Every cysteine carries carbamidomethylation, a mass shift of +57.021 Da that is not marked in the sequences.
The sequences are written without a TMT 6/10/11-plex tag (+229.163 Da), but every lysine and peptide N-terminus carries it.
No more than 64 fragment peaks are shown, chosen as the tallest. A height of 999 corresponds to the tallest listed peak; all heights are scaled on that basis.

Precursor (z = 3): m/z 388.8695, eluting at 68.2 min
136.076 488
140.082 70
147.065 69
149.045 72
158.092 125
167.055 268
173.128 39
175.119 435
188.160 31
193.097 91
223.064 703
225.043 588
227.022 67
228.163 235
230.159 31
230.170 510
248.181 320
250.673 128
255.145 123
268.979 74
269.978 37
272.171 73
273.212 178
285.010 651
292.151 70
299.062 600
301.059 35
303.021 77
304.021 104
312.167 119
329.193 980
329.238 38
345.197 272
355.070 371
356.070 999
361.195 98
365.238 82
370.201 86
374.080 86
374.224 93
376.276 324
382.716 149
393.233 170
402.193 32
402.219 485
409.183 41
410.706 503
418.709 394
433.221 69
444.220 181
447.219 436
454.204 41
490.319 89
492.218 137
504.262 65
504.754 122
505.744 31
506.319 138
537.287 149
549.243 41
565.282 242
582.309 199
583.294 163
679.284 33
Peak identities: 175.119 [y1+ +R], 272.171 [y2+ +P], 329.193 [y3+ +G], 444.220 [y4+ +D], 410.706 [y7++ +GYR], 345.197 [b1+ +D], 402.219 [b2+ +G], 565.282 [b3+ +Y], 361.195 [b4++ +R], 418.709 [b5++ +D], 447.219 [b6++ +G], 158.092 [y1-NH3+], 255.145 [y2-NH3+], 312.167 [y3-NH3+], 582.309 [y5-H2O+], 583.294 [y5-NH3+], 292.151 [y5-NH3++], 402.193 [y7-NH3++], 374.224 [a2+], 537.287 [a3+], 492.218 [int GYRD], 136.076 [imm(Y)], 230.170 [whole tag]
Candidate: DGYRDGPR [high]
Mass error: -1.7 ppm
Matched intensity: 46%
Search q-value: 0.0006
Source protein: Eukaryotic translation initiation factor 4B (EIF4B, P23588)
Taxon: Homo sapiens
Order not fixed by the main ion series: none

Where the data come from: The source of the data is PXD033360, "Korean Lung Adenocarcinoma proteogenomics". The biological source of the sample is Homo sapiens. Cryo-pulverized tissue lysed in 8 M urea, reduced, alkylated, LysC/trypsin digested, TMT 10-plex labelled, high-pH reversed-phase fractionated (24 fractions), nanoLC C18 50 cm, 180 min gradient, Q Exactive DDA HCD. Conditions of this sample: material: lung tissue; clinical group: never-smoker lung adenocarcinoma without EGFR or ALK alteration; extract: tryptic peptides, high-pH reversed-phase fraction, global proteome; fraction: 10. Proteolytic enzyme: trypsin. Run on Q Exactive, fragmented with HCD.